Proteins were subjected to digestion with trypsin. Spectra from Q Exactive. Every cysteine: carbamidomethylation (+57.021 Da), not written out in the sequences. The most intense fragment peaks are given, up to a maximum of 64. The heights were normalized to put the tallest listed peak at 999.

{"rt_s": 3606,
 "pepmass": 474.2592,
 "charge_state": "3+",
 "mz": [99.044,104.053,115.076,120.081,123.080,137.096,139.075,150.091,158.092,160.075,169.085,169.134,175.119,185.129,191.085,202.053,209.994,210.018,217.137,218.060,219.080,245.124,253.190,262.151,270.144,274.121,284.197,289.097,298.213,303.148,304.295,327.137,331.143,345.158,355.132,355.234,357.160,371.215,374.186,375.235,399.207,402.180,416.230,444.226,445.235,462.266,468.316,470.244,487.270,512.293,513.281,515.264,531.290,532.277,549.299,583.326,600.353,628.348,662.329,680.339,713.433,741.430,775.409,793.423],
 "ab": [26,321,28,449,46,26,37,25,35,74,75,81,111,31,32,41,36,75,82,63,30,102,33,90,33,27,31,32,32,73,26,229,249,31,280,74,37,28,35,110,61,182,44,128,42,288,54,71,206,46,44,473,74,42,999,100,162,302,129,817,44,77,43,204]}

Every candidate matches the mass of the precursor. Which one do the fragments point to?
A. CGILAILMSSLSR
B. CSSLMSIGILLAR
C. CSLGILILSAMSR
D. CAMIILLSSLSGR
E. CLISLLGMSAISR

Choice A (CGILAILMSSLSR).

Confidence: secure
Annotated peaks: 104.053 = imm M | 158.092 = y1-17 | 175.119 = y1 | 185.129 = int(LA) | 191.085 = int(MS-28) | 218.060 = b2 | 219.080 = int(MS) | 245.124 = y2-17 | 262.151 = y2 | 284.197 = int(GIL) | 298.213 = int(ILA) | 303.148 = a3 | 331.143 = b3 | 355.234 = int(GILA) | 375.235 = y3 | 416.230 = a4 | 444.226 = b4 | 462.266 = y4 | 487.270 = a5 | 515.264 = b5 | 531.290 = y5-18 | 532.277 = y5-17 | 549.299 = y5 | 600.353 = a6 | 628.348 = b6 | 662.329 = y6-18 | 680.339 = y6 | 713.433 = a7 | 741.430 = b7 | 775.409 = y7-18 | 793.423 = y7